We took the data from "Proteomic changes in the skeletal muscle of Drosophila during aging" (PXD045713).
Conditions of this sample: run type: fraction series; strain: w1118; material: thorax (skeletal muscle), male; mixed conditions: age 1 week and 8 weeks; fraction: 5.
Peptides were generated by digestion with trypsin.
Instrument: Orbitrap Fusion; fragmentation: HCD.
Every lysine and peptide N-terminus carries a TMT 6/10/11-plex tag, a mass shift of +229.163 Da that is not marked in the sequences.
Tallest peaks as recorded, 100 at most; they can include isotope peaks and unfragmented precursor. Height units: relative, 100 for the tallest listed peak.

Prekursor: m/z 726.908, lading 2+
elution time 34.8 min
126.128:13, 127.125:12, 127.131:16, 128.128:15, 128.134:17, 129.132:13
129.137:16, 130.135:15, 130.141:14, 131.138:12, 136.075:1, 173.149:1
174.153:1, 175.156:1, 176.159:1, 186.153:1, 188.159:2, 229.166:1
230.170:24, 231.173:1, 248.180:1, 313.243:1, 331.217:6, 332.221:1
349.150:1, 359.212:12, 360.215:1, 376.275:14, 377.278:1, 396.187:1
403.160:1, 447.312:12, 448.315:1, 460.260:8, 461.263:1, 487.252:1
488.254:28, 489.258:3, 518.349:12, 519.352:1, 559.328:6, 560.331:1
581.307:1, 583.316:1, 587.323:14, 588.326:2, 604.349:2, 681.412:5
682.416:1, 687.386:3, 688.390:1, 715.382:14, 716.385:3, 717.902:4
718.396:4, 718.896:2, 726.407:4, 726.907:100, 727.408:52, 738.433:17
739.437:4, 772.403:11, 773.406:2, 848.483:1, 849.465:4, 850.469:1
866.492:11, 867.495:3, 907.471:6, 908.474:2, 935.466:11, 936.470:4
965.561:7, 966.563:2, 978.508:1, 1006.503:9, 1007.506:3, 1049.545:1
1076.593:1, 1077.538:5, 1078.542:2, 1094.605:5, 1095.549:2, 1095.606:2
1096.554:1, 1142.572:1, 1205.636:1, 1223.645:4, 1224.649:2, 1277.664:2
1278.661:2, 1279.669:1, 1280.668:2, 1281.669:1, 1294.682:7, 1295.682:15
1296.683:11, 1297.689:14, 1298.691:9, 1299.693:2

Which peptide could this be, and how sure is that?
EEVQGYAAK, firm, 99%

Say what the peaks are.
- tag reporter, 126.13
- tag reporter, 127.13
- tag reporter, 127.13
- tag reporter, 128.13
- tag reporter, 128.13
- tag reporter, 129.13
- tag reporter, 129.14
- tag reporter, 130.14
- tag reporter, 130.14
- tag reporter, 131.14
- imm. Y, 136.08
- cleaved tag, 230.17
- cleaved tag iso1, 231.17
- a1, 331.22
- a1 iso1, 332.22
- internal QGY, 349.15
- b1, 359.21
- b1 iso1, 360.22
- y1, 376.28
- y1 iso1, 377.28
- y2, 447.31
- y2 iso1, 448.32
- a2, 460.26
- a2 iso1, 461.26
- b2, 488.25
- b2 iso1, 489.26
- y3, 518.35
- y3 iso1, 519.35
- a3, 559.33
- a3 iso1, 560.33
- b3, 587.32
- b3 iso1, 588.33
- y4, 681.41
- y4 iso1, 682.42
- a4, 687.39
- a4 iso1, 688.39
- b4, 715.38
- b4 iso1, 716.39
- p-H2O^2, 717.90
- p-NH3^2, 718.40
- p-NH3^2 iso1, 718.90
- p^2, 726.91
- p^2 iso1, 727.41
- y5, 738.43
- y5 iso1, 739.44
- b5, 772.40
- b5 iso1, 773.41
- y6-NH3, 849.47
- y6-NH3 iso1, 850.47
- y6, 866.49
- y6 iso1, 867.50
- a6, 907.47
- a6 iso1, 908.47
- b6, 935.47
- b6 iso1, 936.47
- y7, 965.56
- y7 iso1, 966.56
- a7, 978.51
- b7, 1006.50
- b7 iso1, 1007.51
- a8, 1049.55
- y8-H2O, 1076.59
- b8, 1077.54
- b8 iso1, 1078.54
- y8, 1094.61
- y8 iso1, 1095.61

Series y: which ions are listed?
y1, y2, y3, y4, y5, y6, y7 and y8.